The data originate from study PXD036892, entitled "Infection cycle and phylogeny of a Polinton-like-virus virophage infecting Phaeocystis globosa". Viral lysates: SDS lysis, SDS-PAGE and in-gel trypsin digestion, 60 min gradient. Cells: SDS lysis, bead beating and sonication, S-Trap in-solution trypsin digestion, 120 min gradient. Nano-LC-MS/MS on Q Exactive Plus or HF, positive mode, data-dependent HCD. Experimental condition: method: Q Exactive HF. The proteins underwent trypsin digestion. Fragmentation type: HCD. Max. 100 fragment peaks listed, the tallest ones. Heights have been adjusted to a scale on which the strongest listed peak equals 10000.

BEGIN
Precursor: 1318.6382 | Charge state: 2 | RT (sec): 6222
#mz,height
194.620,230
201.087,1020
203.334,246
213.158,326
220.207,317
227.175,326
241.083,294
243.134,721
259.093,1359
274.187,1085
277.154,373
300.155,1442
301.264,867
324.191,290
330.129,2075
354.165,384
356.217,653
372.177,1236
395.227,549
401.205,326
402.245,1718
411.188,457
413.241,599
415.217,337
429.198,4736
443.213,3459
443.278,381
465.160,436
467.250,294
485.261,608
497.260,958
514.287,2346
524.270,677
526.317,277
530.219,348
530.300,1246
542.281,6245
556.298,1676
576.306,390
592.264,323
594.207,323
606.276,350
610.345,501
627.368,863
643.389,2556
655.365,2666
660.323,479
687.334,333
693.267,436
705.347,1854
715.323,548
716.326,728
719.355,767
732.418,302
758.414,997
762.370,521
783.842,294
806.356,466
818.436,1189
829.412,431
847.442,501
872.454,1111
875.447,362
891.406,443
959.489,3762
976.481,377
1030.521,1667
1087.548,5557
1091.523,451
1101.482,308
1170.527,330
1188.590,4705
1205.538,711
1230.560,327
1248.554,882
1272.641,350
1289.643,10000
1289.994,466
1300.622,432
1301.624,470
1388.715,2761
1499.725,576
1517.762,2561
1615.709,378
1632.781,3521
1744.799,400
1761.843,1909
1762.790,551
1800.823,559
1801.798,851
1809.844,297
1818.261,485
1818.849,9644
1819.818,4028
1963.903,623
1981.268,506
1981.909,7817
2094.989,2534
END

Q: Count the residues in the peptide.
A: Residues: 24.

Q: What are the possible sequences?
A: VAEEIIYGEDEVTTGASNDLQQVR, probability 99%

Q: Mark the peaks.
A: int AE (201.087), int II (227.175), int EE-H2O (241.083), int EI (243.134), int EE (259.093), y2 (274.187), int IY (277.154), b3 (300.155), int AEE (330.129), int EEI-H2O (354.165), int EII (356.217), int EEI (372.177), a4 (401.205), y3 (402.245), b4-H2O (411.188), b4 (429.198), int AEEI (443.213), int YGED (465.160), int EEII (485.261), a5 (514.287), b5-H2O (524.270), y4 (530.300), b5 (542.281), a6 (627.368), y5 (643.389), b6 (655.365), y6 (758.414), b7 (818.436), y7 (872.454), b8 (875.447), y8 (959.489), y9 (1030.521), y10 (1087.548), y11 (1188.590), b11-H2O (1230.560), b11 (1248.554), y12 (1289.643), y13 (1388.715), y14 (1517.762), y15 (1632.781), y16-NH3 (1744.799), y17-H2O (1800.823), y17 (1818.849), y18-H2O (1963.903), y18 (1981.909), y19 (2094.989)

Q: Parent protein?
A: Peptidase M41 domain-containing protein (PANT1444_LOCUS16446, A0A7S0F2N5, Phaeocystis antarctica), residues 2 to 25.

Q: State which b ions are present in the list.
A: b3, b4, b5, b6, b7, b8 and b11.

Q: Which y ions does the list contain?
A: y2, y3, y4, y5, y6, y7, y8, y9, y10, y11, y12, y13, y14, y15, y17, y18 and y19.